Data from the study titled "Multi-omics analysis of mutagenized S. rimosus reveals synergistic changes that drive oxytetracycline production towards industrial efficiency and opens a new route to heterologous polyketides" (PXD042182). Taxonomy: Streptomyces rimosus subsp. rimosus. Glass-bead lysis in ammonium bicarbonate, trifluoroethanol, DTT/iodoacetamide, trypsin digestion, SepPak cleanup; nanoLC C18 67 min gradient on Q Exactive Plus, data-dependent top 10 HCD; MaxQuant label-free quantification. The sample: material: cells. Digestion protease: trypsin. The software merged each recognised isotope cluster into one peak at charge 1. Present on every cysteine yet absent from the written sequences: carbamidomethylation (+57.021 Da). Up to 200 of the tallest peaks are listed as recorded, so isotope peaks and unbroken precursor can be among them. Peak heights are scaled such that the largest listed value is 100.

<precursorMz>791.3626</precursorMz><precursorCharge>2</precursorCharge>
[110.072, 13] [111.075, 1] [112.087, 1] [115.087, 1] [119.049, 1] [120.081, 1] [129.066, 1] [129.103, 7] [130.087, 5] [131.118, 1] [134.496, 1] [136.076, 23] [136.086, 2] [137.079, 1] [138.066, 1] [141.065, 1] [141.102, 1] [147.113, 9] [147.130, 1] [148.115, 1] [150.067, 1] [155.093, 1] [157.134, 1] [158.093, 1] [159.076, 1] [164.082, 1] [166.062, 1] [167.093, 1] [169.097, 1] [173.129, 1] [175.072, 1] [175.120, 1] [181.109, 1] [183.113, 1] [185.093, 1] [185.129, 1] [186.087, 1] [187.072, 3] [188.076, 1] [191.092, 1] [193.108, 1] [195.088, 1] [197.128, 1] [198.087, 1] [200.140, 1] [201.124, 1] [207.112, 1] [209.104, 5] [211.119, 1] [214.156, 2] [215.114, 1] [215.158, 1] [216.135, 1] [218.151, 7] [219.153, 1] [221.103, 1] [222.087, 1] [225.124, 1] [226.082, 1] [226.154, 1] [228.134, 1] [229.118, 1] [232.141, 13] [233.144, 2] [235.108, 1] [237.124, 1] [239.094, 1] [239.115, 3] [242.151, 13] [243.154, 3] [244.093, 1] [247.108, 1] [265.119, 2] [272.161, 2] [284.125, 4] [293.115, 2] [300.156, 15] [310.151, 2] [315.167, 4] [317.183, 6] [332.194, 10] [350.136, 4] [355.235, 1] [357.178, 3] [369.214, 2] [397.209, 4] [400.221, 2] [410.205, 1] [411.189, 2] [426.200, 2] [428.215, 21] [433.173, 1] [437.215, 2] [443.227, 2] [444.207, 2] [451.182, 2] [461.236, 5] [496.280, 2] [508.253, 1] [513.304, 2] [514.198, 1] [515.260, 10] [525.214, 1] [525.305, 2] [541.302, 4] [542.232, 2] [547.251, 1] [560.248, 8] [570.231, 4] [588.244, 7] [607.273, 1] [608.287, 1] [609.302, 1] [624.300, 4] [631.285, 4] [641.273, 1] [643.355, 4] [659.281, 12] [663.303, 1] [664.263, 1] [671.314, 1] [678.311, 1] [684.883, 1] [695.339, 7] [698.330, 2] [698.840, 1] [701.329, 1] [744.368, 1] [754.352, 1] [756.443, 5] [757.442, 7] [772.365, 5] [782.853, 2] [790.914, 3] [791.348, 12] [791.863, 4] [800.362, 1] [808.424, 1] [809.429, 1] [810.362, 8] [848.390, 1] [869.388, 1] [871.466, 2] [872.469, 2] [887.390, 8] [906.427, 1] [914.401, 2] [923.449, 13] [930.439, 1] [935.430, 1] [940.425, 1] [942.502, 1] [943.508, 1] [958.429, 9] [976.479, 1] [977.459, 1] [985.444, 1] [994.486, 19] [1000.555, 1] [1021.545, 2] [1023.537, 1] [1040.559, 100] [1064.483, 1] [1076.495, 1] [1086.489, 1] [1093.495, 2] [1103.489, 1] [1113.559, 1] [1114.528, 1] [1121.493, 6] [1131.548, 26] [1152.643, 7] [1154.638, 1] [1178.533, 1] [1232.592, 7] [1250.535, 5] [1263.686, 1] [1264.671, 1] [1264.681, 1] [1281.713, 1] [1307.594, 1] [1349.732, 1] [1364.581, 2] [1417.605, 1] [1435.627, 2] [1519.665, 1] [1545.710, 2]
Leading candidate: ADYTHALDAYENAK
Match confidence: 99%
Formula: C69H100N18O25 | Mass error: -0.0 ppm | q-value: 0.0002 | Protein match: DUF5129 domain-containing protein (SRIMR7_04930, A0ABY3YVE8) | Organism: Streptomyces rimosus | Observed mass: 1580.711 Da
What each peak is:
- y1 +K, 147.113
- y2 +A, 218.151
- y3 +N, 332.194
- y4 +E, 461.236
- y5 +Y, 624.300
- y6 +A, 695.339
- y7 +D, 810.362
- y8 +L, 923.449
- y9 +A, 994.486
- y10 +H, 1131.548
- y11 +T, 1232.592
- y12++ +Y, 698.330
- b2 +AD, 187.072
- b3 +Y, 350.136
- b4 +T, 451.182
- b5 +H, 588.244
- b6 +A, 659.281
- b7 +L, 772.365
- b8 +D, 887.390
- b9 +A, 958.429
- b10 +Y, 1121.493
- b11 +E, 1250.535
- b12 +N, 1364.581
- b13 +A, 1435.627
- y1-H2O, 129.103
- y1-NH3, 130.087
- y2-H2O, 200.140
- y2-NH3, 201.124
- y3-NH3, 315.167
- y4-H2O, 443.227
- y4-NH3, 444.207
- y5-NH3, 607.273
- y6-NH3, 678.311
- y8-NH3, 906.427
- y9-H2O, 976.479
- y9-NH3, 977.459
- y10-NH3, 1114.528
- y11-NH3++, 608.287
- b4-H2O, 433.173
- b5-H2O, 570.231
- b6-H2O, 641.273
- b7-H2O, 754.352
- b8-H2O, 869.388
- b9-H2O, 940.425
- b10-H2O, 1103.489
- b13-H2O, 1417.605
- a2, 159.076
- a5, 560.248
- a6, 631.285
- a7, 744.368
- a9, 930.439
- a10, 1093.495
- precursor-NH3++, 782.853
- int AL-CO, 157.134
- int NA-CO, 158.093
- int HA-CO, 181.109
- int AL, 185.129
- int NA, 186.087
- int AY-CO, 207.112
- int HA, 209.104
- int TH-CO, 211.119
- int TH-H2O, 221.103
- int EN-H2O, 226.082
- int LD, 229.118
- int AY, 235.108
- int YT-CO, 237.124
- int TH, 239.115
- int EN, 244.093
- int YT-H2O, 247.108
- int YT, 265.119
- int YE, 293.115
- int ALD, 300.156
- int THA, 310.151
- int HALD, 437.215
- H immonium, 110.072
- Y immonium, 136.076
- H immonium isotope, 111.075
- Y immonium isotope, 137.079
- y1 isotope, 148.115
- b2 isotope, 188.076
- y2 isotope, 219.153